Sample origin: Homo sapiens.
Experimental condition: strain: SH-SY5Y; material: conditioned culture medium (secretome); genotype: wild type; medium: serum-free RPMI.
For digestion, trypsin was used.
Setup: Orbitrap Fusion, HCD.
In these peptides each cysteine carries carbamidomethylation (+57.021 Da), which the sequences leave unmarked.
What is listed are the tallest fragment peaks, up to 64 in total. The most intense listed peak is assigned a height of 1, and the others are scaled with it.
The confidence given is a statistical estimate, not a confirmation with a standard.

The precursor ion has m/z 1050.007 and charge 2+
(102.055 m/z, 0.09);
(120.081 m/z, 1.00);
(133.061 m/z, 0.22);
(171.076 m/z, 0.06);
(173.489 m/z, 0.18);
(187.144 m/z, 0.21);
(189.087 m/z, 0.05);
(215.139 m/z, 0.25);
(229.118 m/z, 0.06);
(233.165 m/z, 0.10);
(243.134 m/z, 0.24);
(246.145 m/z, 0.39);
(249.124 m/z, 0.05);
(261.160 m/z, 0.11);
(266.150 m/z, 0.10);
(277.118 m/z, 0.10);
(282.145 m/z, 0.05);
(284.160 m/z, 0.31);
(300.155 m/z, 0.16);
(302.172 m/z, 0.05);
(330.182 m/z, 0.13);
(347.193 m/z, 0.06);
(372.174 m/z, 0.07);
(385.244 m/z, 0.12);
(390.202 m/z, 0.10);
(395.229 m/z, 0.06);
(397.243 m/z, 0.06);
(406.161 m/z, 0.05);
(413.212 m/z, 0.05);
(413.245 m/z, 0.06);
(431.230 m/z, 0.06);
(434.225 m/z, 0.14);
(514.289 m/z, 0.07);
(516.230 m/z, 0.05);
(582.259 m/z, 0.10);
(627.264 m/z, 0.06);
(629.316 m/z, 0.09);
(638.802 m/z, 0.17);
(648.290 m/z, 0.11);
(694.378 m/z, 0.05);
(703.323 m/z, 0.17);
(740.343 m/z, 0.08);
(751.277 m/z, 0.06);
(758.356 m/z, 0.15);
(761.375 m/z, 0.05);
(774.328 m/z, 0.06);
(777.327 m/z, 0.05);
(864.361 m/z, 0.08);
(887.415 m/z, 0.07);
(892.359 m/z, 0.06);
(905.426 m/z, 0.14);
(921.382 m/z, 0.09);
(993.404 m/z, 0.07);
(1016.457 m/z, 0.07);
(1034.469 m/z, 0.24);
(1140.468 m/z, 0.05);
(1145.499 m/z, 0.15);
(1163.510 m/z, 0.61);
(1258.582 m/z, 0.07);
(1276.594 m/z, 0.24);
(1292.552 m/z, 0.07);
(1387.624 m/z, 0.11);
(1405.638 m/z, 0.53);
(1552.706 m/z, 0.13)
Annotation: y1 at 133.061, y2 at 246.145, y3 at 347.193, y4 at 434.225, y6 at 694.378, b2 at 243.134, b3 at 300.155, b5 at 514.289, b6 at 629.316, b7 at 758.356, b8 at 905.426, b9 at 1034.469, b10 at 1163.510, b11 at 1276.594, b12 at 1405.638, b13 at 1552.706, y2-NH3 at 229.118, b3-H2O at 282.145, b4-H2O at 395.229, b7-H2O at 740.343, b8-H2O at 887.415, b9-H2O at 1016.457, b10-H2O at 1145.499, b11-H2O at 1258.582, b12-H2O at 1387.624, a2 at 215.139, ST-H2O internal at 171.076, ST internal at 189.087, FL-CO internal at 233.165, EF-CO internal at 249.124, FL internal at 261.160, EF internal at 277.118, LST-H2O internal at 284.160, LST internal at 302.172, EEL internal at 372.174, LEF internal at 390.202, EFE internal at 406.161, Imm-E at 102.055, Imm-F at 120.081
Best match: LEGLTDEFEELEFLSTIN (high)
Modifications: none
Cleavages seen: 15 of 17
Source protein: Acidic leucine-rich nuclear phosphoprotein 32 family member A (ANP32A, P39687)